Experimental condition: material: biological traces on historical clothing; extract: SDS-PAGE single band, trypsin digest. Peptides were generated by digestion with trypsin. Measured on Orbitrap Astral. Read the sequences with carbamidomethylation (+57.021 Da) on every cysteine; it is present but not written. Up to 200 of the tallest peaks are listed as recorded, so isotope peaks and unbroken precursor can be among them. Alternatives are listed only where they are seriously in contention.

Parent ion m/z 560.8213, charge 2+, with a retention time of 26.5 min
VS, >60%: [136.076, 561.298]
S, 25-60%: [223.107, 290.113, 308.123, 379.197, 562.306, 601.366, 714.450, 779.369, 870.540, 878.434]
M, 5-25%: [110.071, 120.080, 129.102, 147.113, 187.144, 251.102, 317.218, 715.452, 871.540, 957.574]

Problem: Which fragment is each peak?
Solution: 129.102: y1-H2O | 136.076: imm Y | 147.113: y1 | 223.107: a2 | 251.102: b2 | 290.113: b3-H2O | 308.123: b3 | 317.218: y3 | 601.366: y6 | 714.450: y7 | 715.452: y7 M+1 | 870.540: y9 | 871.540: y9 M+1 | 957.574: y10

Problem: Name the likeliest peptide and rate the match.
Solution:
1. YSGVLGINIGK | 99%